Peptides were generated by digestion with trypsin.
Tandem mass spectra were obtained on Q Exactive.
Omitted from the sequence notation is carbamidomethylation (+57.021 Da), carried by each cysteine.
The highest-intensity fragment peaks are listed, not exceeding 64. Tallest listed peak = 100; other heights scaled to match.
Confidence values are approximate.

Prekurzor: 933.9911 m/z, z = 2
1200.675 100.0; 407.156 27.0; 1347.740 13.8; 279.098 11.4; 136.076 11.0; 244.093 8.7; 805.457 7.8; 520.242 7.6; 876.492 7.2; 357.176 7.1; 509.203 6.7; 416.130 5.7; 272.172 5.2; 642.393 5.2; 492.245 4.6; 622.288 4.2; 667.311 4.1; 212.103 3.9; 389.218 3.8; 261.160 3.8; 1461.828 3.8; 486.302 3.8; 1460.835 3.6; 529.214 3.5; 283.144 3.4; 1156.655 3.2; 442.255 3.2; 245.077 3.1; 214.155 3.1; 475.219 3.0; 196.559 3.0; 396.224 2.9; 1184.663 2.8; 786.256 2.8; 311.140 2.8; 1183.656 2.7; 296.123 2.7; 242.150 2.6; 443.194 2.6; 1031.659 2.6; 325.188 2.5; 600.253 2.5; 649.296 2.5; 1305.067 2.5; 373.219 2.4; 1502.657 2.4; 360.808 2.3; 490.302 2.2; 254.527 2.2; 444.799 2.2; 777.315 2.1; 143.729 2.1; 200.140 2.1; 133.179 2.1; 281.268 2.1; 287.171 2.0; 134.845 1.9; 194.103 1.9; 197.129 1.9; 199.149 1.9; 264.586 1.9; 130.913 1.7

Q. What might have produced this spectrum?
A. YDQLFPNLAYGVLTPR (99%)

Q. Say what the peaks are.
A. 1200.675 (y(11)), 407.156 (b(3)), 1347.740 (y(12)), 279.098 (b(2)), 136.076 (Y immonium), 244.093 (internal DQ), 805.457 (y(7)), 520.242 (b(4)), 876.492 (y(8)), 357.176 (internal DQL), 272.172 (y(2)), 642.393 (y(6)), 492.245 (a(4)), 667.311 (b(5)), 212.103 (internal PN), 389.218 (internal QLF), 261.160 (internal LF), 1461.828 (y(13) iso1), 486.302 (y(4)), 1460.835 (y(13)), 214.155 (internal QL-CO), 396.224 (internal PNLA), 1184.663 (y(11)-NH3 iso1), 1183.656 (y(11)-NH3), 242.150 (internal QL), 325.188 (internal PNL), 649.296 (b(5)-H2O), 373.219 (y(3))

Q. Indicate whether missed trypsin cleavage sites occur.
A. There are none.

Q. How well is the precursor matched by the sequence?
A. Error 0.0 ppm vs. calculated m/z 933.9911.